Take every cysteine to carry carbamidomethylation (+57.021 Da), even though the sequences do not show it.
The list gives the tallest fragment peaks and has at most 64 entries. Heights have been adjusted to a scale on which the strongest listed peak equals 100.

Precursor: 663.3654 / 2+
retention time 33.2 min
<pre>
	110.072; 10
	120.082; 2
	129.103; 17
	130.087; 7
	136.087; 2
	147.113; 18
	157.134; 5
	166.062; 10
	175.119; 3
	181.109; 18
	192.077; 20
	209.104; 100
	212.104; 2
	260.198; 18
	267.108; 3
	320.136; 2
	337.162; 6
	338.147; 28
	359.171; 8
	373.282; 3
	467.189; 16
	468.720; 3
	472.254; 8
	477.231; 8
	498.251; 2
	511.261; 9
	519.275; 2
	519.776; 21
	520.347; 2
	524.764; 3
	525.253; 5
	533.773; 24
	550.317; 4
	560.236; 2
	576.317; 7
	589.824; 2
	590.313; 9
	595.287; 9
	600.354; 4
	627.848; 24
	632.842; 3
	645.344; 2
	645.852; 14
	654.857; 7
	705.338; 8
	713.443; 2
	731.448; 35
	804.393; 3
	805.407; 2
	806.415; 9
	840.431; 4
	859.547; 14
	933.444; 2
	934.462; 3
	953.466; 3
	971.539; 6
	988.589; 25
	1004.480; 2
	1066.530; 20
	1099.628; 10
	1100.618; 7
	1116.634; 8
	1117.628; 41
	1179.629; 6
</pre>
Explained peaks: 147.113 = y1 +K, 260.198 = y2 +I, 373.282 = y3 +I, 520.347 = y4 +F, 731.448 = y6 +PN, 859.547 = y7 +K, 988.589 = y8 +E, 1117.628 = y9 +Q[Deamidated], 627.848 = y10++ +H, 209.104 = b2 +AH, 338.147 = b3 +Q[Deamidated], 467.189 = b4 +E, 595.287 = b5 +K, 477.231 = b8++ +PNF, 1066.530 = b9 +I, 533.773 = b9++, 1179.629 = b10 +I, 590.313 = b10++, 129.103 = y1-H2O, 130.087 = y1-NH3, 1099.628 = y9-H2O, 1100.618 = y9-NH3, 550.317 = y9-H2O++, 320.136 = b3-H2O, 468.720 = b8-NH3++, 524.764 = b9-H2O++, 525.253 = b9-NH3++, 181.109 = a2, 654.857 = p-NH3++, 212.104 = int PN, 267.108 = int HQ[Deamidated], 359.171 = int PNF, 472.254 = int PNFI, 110.072 = immonium H, 120.082 = immonium F
Sequences that fit:
1. AHQ[Deamidated]EKPNFIIK: confident
Modifications: deamidation on Q3
Elemental formula: C61H96N16O17
Error: +1.7 ppm
Protein match: Histidine--tRNA ligase, mitochondrial (HARS2, P49590)
Observed mass: 1324.716 Da
Order not shown by the fragments: P6-N7

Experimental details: The biological source of the sample is Homo sapiens. Proteins were proteolysed with trypsin. Fragmentation was carried out by HCD.